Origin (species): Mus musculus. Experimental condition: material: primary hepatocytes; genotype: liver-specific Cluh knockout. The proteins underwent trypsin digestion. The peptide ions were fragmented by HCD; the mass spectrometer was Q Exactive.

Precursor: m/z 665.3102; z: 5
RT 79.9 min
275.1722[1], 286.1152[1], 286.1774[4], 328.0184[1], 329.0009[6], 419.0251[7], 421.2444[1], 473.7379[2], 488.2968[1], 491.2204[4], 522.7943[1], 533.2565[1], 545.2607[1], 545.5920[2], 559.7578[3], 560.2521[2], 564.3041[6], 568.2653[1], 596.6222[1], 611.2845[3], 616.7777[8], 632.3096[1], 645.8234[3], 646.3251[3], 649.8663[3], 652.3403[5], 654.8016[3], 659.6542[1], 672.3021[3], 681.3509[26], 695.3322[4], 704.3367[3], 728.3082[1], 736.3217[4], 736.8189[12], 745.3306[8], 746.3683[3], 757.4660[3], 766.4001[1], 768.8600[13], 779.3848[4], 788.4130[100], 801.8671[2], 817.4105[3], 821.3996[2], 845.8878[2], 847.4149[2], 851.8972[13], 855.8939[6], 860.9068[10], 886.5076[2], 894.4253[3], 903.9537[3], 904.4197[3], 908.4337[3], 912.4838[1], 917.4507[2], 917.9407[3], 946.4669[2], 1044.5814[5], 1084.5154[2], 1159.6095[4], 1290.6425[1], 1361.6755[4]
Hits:
  FPDREENPVHSVEPSIQENGDEAGEGREAK (high, 90%)
Formula: C138H212N42O54 | Calculated mass: 3321.5134 Da | Mass error: +0.4 ppm | Bond coverage: 13 of 29 | Protein match: Vigilin (Hdlbp, Q8VDJ3) | Location: 909-938 | Species: Mus musculus | Precursor neutral mass: 3321.515 Da | Order taken from the database: F1-V9, Q17-E18, G20-D21, G24-K30
Fragment assignments: [(473.7379, "y9(2+)"), (545.2607, "b14(3+)"), (545.5920, "b14(3+) iso1"), (559.7578, "y11(2+)"), (611.2845, "b10(2+)"), (616.7777, "y12(2+)"), (654.8016, "b11(2+)"), (672.3021, "y19(3+)"), (695.3322, "b12-H2O(2+)"), (704.3367, "b12(2+)"), (736.3217, "y14-H2O(2+)"), (736.8189, "y14-NH3(2+)"), (745.3306, "y14(2+)"), (746.3683, "y7"), (768.8600, "b13(2+)"), (801.8671, "y15(2+)"), (817.4105, "y8"), (851.8972, "b15-H2O(2+)"), (860.9068, "b15(2+)"), (908.4337, "b16-H2O(2+)"), (917.4507, "b16(2+)"), (946.4669, "y9"), (1084.5154, "b9")]